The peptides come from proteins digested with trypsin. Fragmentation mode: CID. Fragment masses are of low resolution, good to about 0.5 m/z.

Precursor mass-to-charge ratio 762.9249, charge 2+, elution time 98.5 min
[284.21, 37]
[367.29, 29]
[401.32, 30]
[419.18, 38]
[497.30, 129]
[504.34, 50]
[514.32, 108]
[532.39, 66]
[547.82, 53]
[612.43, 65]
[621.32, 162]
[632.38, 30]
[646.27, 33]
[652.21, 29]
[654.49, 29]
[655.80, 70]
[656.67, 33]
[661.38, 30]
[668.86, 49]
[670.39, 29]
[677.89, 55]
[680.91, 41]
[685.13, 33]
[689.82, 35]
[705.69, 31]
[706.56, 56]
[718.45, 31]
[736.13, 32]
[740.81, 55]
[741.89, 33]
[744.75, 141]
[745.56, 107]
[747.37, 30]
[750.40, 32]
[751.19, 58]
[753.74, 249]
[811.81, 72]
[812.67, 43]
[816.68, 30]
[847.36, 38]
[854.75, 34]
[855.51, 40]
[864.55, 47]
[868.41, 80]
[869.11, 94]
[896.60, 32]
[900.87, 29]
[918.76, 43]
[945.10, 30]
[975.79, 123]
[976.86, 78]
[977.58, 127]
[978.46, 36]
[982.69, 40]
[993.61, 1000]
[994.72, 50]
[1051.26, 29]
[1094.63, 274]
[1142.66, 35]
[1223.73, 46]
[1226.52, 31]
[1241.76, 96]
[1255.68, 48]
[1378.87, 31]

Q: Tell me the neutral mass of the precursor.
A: 1523.835 Da, from (m/z − 1.00728) × 2.

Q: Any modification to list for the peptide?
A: None.

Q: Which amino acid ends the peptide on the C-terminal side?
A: Lysine, i.e. K.

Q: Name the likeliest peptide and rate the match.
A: LGIFTPELEQLHK (confident)

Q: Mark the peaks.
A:
993.61  y8
1094.63  y9
753.74  prec-H2O 2+
621.32  y10 2+
497.30  y8 2+
514.32  b5-H2O
1241.76  y10 or b11
532.39  b5
706.56  y12 2+
677.89  y11 2+
547.82  y9 2+
994.72  y8 M+1
504.34  a5
982.69  b9-H2O
750.40  y6-NH3
896.60  y7
1378.87  b12
654.49  y5

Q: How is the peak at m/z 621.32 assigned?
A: The peak at m/z 621.32 is the ion y10 2+, which here means the last 10 residues (FTPELEQLHK), charge 2+.